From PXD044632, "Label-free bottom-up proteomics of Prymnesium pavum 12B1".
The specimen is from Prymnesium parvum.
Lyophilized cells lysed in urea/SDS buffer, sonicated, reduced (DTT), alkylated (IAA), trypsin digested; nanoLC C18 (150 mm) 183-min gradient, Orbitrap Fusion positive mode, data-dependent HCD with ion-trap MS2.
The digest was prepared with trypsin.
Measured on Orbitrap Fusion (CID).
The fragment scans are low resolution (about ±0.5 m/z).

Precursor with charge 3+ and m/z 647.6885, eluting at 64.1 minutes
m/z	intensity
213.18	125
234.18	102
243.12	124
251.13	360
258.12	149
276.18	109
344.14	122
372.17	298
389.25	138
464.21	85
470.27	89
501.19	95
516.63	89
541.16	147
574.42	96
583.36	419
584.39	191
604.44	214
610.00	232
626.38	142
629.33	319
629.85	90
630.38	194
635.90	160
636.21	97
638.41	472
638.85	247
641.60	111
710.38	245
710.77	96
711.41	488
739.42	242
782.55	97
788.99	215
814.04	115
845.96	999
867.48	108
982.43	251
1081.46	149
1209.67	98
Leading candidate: LHNVYLEGAVLKPNM(+15.99)VK - 90%
Modified residues: oxidation on M15; Chemical formula: C88H145N23O24S; Precursor mass error: -6.0 ppm; Intensity explained: 27%; Bond coverage: 5 of 16; Protein match: fructose-bisphosphate aldolase (AB1Y20_017193, A0AB34IAX9); Observed mass: 1940.044 Da
Peak identities:
213.18	125	none
234.18	102	none
243.12	124	none
251.13	360	b2
258.12	149	none
276.18	109	none
344.14	122	none
372.17	298	none
389.25	138	none
464.21	85	b4 or b8²⁺
470.27	89	none
501.19	95	none
516.63	89	none
541.16	147	none
574.42	96	none
583.36	419	none
584.39	191	none
604.44	214	y5
610.00	232	none
626.38	142	none
629.33	319	none
629.85	90	none
630.38	194	none
635.90	160	none
636.21	97	none
638.41	472	none
638.85	247	none
641.60	111	none
710.38	245	none
710.77	96	none
711.41	488	none
739.42	242	y13²⁺
782.55	97	none
788.99	215	y14²⁺
814.04	115	none
845.96	999	y15²⁺
867.48	108	none
982.43	251	none
1081.46	149	none
1209.67	98	b11